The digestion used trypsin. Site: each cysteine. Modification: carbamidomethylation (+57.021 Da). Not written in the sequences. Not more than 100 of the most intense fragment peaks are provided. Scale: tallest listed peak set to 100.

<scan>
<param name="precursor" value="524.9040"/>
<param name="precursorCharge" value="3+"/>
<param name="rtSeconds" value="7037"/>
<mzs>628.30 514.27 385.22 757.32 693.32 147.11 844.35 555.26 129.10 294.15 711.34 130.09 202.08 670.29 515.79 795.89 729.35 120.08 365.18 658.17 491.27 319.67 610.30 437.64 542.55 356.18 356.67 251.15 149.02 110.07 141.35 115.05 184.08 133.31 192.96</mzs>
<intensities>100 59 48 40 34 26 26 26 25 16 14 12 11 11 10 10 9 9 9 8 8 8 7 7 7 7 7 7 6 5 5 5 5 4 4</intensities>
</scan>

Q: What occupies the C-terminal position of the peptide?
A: Lysine (K)

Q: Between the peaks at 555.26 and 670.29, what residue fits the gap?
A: Observed difference: 115.03. Matching residue: aspartate (D). Residue mass: 115.03.

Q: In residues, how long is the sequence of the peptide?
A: A total of 13 residues.

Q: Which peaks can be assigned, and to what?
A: 147.11 is y1; 294.15 is y2; 555.26 is y4; 670.29 is y5; 757.32 is y6; 844.35 is y7; 385.22 is b3; 514.27 is b4; 628.30 is b5; 729.35 is b6; 365.18 is b6^2; 129.10 is y1-H2O; 130.09 is y1-NH3; 693.32 is y6-CH4SO; 610.30 is b5-H2O; 711.34 is b6-H2O; 356.18 is b6-H2O^2; 356.67 is b6-NH3^2; 120.08 is immonium F

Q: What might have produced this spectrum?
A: RLDENTSSDNFM(ox)K
Reliability: firm
Close rivals: none found

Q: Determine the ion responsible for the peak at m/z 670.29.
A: m/z 670.29 is assigned as y5, that is, the last 5 residues (DNFMK), charge 1+.